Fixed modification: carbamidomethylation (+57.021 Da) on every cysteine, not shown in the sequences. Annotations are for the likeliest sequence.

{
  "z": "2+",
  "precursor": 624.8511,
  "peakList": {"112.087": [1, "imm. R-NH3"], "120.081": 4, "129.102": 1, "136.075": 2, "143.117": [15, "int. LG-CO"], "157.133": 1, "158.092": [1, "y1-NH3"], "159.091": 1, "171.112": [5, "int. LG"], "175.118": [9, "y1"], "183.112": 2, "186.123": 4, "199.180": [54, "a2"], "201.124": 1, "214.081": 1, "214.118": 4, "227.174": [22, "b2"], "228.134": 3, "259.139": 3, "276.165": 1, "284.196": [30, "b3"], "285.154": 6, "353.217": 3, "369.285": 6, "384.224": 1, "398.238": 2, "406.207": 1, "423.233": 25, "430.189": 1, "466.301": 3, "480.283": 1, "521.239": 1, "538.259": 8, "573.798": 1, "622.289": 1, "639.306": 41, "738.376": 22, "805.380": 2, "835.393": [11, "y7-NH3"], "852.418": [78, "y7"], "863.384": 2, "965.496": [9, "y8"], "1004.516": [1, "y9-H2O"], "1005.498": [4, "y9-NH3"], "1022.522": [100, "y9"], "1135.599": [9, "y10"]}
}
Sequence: LLGITKDSVM(+15.99)R
Confidence: very strong, 99%
Competing matches: none close
Monoisotopic mass: 1247.6908 Da
Bonds covered: 5 of 10
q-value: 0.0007
Measured neutral mass: 1247.688 Da

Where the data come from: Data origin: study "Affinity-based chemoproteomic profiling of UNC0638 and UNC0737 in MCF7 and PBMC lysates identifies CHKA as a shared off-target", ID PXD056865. The sample derives from Homo sapiens. The sample: strain: peripheral blood mononuclear cells; material: whole cell lysate; extract: affinity pull-down on immobilised UNC0965 (biotinylated UNC0638). The proteins underwent trypsin digestion. The data come from Q Exactive. Fragment m/z values are singly charged equivalents where a charge could be assigned, and as recorded otherwise.